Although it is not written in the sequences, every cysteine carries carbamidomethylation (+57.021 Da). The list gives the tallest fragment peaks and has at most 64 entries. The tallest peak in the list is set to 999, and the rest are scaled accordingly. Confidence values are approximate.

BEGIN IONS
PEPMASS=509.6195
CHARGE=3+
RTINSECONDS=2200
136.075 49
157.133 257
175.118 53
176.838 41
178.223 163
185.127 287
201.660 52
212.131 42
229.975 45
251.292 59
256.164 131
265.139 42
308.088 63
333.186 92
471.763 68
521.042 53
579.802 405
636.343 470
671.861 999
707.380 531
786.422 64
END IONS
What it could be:
  LAIAAAGRPDVVAM[+15.9949]R, possible
  LAAIAAGRPDVVAM[+15.9949]R, unlikely
  LAIAEHLAHELGPR, unlikely
Annotation, taking the likeliest candidate: 157.133 -> a2 | 175.118 -> y1 | 185.127 -> b2 | 256.164 -> internal AIA | 579.802 -> y11(2+) | 671.861 -> y13(2+) | 707.380 -> y14(2+)

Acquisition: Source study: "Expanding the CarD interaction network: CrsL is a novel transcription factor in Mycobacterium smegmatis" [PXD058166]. The sample was prepared from Mycolicibacterium smegmatis. The sample: material: cells; genotype: CarD-FLAG; treatment: anhydrotetracycline induction; dose: 1 ng/mL anhydrotetracycline; time: stationary phase (24 h); medium: Middlebrook 7H9 with 0.2% glycerol and 0.05% Tween 80; extract: anti-FLAG immunoprecipitation eluate. Protein digestion was performed with trypsin. Spectra were acquired by HCD fragmentation; the instrument was Orbitrap Fusion Lumos.